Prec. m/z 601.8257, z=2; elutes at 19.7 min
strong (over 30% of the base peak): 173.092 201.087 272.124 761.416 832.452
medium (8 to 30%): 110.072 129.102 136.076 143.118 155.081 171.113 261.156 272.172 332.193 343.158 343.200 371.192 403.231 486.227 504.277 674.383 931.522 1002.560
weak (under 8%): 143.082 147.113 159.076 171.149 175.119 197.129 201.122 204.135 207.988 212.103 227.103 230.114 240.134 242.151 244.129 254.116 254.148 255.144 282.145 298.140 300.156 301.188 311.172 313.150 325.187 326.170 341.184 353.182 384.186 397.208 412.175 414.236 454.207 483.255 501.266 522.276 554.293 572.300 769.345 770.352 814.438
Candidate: AEAVASAVTAAGGK
How sure: 0.99
PTMs: none
Elemental formula: C50H87N15O19
Monoisotopic mass: 1201.6303 Da
Error: +5.5 ppm
Explained intensity: 79%
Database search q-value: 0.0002
Stretches of unproven order: A1-E2, A7-V8
Ion assignments: y1 = 147.113 | y2 = 204.135 | y3 = 261.156 | y4 = 332.193 | y5 = 403.231 | y6 = 504.277 | y8 = 674.383 | y9 = 761.416 | y10 = 832.452 | y11 = 931.522 | y12 = 1002.560 | b2 = 201.087 | b3 = 272.124 | b4 = 371.192 | y1-H2O = 129.102 | y10-H2O = 814.438 | b3-H2O = 254.116 | b4-H2O = 353.182 | a2 = 173.092 | a3 = 244.129 | a4 = 343.200 | internal AA = 143.082 | internal AV-CO = 143.118 | internal AS = 159.076 | internal AV = 171.113 | internal VT = 201.122 | internal ASA-H2O = 212.103 | internal ASA = 230.114 | internal AVA = 242.151 | internal EAV-H2O = 282.145 | internal EAV = 300.156

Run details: enzyme=trypsin. Fragment spectra were generated by HCD and measured on Q Exactive.